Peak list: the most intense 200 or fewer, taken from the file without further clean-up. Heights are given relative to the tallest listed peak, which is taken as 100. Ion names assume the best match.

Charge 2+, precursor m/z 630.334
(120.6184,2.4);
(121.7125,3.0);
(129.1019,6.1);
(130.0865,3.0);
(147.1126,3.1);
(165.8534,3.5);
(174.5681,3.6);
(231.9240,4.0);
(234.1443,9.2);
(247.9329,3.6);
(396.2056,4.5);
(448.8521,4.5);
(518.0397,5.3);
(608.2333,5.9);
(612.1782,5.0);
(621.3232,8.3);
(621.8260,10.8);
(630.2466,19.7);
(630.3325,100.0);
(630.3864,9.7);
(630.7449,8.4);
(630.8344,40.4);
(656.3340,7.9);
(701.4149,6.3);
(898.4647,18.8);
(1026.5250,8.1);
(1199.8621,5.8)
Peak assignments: 147.1126 y1, 234.1443 y2, 656.3340 b5, 898.4647 b7, 1026.5250 b8, 129.1019 y1-H2O, 130.0865 y1-NH3, 621.3232 parent-H2O 2+, 621.8260 parent-NH3 2+, 630.3325 parent 2+, 630.8344 parent 2+ iso1
Ranking: {"QRLEEIEQSK": "fairly high"}
PTMs: none | Molecular formula: C52H90N16O20 | Intensity explained: 69% | Cleavages seen: 4 of 9 | Source protein: H-NS histone family protein (THSYN_07595, A0A2K8U5J4) | Protein positions: 13-22 | Protein's organism: Candidatus Thiodictyon

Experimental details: Taxonomy: Candidatus Thiodictyon syntrophicum str. Cad16. Sample details: strain: Cad16T; genome: GCA_002813775.1; material: cells from in situ dialysis bag culture; medium: autotrophic Pfennig's medium II; setting: Lake Cadagno chemocline, in situ. The peptides come from proteins digested with trypsin. Fragmentation was carried out by HCD, with Q Exactive as the instrument.